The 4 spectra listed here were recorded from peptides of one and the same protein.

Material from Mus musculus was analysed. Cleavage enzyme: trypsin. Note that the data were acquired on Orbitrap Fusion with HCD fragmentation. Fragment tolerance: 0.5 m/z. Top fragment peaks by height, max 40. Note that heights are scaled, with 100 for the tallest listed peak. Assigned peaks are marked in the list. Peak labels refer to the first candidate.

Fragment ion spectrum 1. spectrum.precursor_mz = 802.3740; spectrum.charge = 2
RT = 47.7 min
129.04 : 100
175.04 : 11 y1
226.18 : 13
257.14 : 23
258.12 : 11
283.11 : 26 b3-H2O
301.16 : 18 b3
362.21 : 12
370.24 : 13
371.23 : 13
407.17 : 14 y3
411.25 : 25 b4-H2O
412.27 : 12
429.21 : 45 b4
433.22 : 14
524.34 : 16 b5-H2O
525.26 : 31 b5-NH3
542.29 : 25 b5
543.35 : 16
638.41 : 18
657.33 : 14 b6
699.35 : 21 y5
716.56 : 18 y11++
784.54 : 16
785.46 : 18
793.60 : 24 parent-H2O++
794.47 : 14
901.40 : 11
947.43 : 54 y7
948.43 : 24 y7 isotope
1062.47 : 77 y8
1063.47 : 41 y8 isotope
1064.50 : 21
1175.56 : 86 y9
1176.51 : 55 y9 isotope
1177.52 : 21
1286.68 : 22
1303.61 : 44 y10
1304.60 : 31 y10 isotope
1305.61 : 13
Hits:
#1 GDKQLDFTYEMTR [99%]

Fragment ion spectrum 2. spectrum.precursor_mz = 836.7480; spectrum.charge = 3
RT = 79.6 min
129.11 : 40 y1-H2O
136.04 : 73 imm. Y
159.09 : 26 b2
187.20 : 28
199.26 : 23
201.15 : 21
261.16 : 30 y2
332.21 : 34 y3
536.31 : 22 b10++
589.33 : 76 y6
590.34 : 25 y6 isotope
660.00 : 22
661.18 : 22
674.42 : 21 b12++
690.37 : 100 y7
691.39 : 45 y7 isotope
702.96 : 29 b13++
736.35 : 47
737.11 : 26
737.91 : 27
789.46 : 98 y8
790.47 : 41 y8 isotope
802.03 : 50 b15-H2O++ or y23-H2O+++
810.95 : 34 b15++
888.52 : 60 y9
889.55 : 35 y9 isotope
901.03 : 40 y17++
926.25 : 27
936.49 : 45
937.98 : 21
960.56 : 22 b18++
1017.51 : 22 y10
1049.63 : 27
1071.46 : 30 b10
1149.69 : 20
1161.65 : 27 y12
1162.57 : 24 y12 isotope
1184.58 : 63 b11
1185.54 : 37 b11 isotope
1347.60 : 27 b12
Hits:
#1 SASDPIHTFDLYGSEVVTGTVANK [99%]

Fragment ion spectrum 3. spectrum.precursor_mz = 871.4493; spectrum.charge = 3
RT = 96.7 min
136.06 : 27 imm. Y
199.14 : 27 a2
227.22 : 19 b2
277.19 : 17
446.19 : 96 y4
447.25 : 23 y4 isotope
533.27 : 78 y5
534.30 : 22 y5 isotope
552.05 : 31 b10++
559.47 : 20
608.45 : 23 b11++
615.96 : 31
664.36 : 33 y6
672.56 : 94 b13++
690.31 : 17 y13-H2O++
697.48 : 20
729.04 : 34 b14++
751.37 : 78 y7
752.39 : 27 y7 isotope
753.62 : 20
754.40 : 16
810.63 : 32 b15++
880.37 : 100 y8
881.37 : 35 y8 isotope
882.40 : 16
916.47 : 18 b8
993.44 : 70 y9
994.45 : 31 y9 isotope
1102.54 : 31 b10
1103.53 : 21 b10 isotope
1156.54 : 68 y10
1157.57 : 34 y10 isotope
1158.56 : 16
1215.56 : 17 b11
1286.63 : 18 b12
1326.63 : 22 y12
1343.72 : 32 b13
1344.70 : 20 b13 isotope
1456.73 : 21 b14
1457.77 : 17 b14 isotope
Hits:
#1 IIPNHELVGELAGLYLESMSPSSR [99%]

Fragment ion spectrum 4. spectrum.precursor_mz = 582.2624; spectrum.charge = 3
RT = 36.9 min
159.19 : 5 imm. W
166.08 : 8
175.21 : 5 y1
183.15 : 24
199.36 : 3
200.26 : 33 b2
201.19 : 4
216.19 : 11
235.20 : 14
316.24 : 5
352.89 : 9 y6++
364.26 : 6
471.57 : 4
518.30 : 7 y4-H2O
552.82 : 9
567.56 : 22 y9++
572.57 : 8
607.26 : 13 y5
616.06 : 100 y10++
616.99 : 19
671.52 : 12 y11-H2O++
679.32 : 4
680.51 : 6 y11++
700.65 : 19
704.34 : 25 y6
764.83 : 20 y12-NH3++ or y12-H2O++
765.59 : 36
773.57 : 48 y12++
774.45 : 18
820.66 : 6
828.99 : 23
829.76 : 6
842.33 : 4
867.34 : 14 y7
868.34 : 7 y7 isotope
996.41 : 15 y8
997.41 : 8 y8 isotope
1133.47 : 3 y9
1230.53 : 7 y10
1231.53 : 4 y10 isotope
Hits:
#1 AQWEPHEYPATMER [99%]

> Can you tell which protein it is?
WD repeat-containing protein 81 (Wdr81, Q5ND34).